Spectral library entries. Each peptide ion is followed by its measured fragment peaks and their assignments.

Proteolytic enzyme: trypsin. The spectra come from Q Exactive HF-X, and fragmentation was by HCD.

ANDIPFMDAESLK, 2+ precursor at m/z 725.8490
101.071 8
102.056 6 immonium E
104.053 9 immonium M
110.072 14
115.087 4
119.344 3
120.081 30 immonium F
128.036 4
129.102 25 y1-H2O
130.065 5
130.086 10 y1-NH3
136.075 21
141.066 6
143.117 5
147.113 20 y1
159.091 7
169.133 28
171.113 6
173.126 5
175.119 14
183.149 7
185.091 5
186.087 19 b2
197.128 55
197.879 4
199.108 5
199.180 12
200.139 6
201.123 17
204.134 6
205.099 4
211.145 13
215.139 4
217.136 9
221.128 5
227.176 6
228.133 6
230.076 9
235.106 4
245.129 4
260.200 4 y2
282.183 5
283.105 5 b3-H2O
284.087 9 b3-NH3
301.113 100 b3
305.005 10
310.212 30
327.202 6
337.155 4
351.205 6
353.217 5
369.178 8
376.246 4
386.201 11
416.186 4
423.296 9
473.308 22
491.196 6 PFMD internal
492.280 5
519.251 5 y9²⁺
519.756 5 y9²⁺ iso1
533.743 6
567.295 9
575.778 6
604.358 4
624.305 12 y11-H2O²⁺
628.857 9
662.338 5 y6
691.274 5 PFMDAE internal
701.821 6
734.411 10
759.394 15
793.372 5 y7
814.444 13
872.488 6
885.471 13
921.451 5
959.509 24
961.541 5
1030.549 26
1037.494 74 y9
1066.485 12
1126.616 7
1143.625 20
1205.642 5
1239.708 5
1242.581 5
1256.716 14
1266.567 5
How sure: 0.99